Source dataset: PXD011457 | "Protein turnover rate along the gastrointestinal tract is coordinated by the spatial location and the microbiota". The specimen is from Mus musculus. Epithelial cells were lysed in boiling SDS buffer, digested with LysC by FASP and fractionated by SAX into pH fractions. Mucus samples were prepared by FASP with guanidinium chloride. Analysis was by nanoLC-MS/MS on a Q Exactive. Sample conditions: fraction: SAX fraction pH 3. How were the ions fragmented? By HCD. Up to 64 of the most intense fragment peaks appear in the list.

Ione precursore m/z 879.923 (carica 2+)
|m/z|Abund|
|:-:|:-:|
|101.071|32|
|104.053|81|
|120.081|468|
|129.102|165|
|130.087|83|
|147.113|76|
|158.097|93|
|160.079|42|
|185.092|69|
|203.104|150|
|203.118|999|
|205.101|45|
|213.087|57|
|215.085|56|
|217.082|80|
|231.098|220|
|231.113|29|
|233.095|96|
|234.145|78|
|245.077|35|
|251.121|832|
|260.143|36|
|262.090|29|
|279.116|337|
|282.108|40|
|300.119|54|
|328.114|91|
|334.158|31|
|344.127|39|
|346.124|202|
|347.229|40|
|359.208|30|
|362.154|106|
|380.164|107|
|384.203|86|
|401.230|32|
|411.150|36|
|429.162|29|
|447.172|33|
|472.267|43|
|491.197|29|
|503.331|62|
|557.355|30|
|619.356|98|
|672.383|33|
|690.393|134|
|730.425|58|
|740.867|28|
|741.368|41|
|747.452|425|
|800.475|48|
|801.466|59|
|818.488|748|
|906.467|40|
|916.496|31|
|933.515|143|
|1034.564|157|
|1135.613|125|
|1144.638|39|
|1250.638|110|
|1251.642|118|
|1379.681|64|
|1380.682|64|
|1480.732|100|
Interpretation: FMTEDTTDAPFRLSK - 99%
Mods: none; Chemical formula: C77H119N19O26S; Explained intensity: 75%; Bond coverage: 12 of 14; Organism: Mus musculus; Residues whose order the peaks leave open: F1-M2, P10-F11
Interpreted peaks:
  104.053 imm(M)
  120.081 imm(F)
  129.102 y1-H2O
  130.087 y1-NH3
  147.113 y1
  185.092 internal-TT-H2O
  203.104 internal-TT
  205.101 internal-MT-CO
  213.087 internal-TE-H2O
  215.085 internal-MT-H2O
  217.082 internal-DT
  231.098 internal-TE
  233.095 internal-MT
  234.145 y2
  245.077 internal-ED
  251.121 a2
  279.116 b2
  328.114 internal-TED-H2O
  346.124 internal-TED
  347.229 y3
  362.154 b3-H2O
  380.164 b3
  401.230 internal-PFR
  447.172 internal-TEDT
  472.267 internal-APFR
  491.197 b4-H2O
  503.331 y4
  730.425 y6-NH3
  740.867 y13 2+
  741.368 y13 2+ isotope
  747.452 y6
  800.475 y7-H2O
  801.466 y7-NH3
  818.488 y7
  916.496 y8-NH3
  933.515 y8
  1034.564 y9
  1135.613 y10
  1250.638 y11
  1251.642 y11 isotope
  1379.681 y12
  1380.682 y12 isotope
  1480.732 y13